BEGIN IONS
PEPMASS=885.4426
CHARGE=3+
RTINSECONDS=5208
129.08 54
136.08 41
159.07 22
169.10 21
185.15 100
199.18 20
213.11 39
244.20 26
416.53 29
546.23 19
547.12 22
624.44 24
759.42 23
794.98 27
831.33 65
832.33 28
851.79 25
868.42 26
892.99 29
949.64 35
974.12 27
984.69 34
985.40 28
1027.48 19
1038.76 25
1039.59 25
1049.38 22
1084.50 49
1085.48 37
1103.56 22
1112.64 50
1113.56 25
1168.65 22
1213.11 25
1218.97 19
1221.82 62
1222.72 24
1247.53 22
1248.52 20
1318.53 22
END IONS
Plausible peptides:
1. LVGSSLEALESCFAYGPVPEKENSK, probability 90%
Mods: none; Molecular formula: C117H184N28O40S; Calculated mass: 2653.2945 Da; Mass error: +4.3 ppm; Share of listed intensity explained: 56%; Backbone bonds with an ion: 10 of 24; Residues whose order the peaks leave open: L1-V2, G3-L6, E10-F13, P17-V18, P19-K25
Peak labels:
* 129.08 = y1-18
* 136.08 = immonium Y
* 185.15 = a2
* 213.11 = b2
* 624.44 = y11^2+
* 831.33 = y7
* 832.33 = y7 isotope
* 892.99 = y16^2+
* 949.64 = y17^2+
* 984.69 = y18^2+
* 1027.48 = y9
* 1049.38 = y19^2+
* 1084.50 = y10
* 1085.48 = y10 isotope
* 1221.82 = y23^2+
* 1247.53 = y11
* 1248.52 = y11 isotope
* 1318.53 = y12

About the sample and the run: organism=Xenopus laevis. Experimental condition: material: egg extract; extract: biotinylated H3.3 N-terminal tail peptide pull-down, streptavidin beads. Digestion of the proteins employed trypsin. The instrument was Orbitrap Fusion, and the fragmentation method was HCD. The fragment scans are low resolution (about ±0.5 m/z).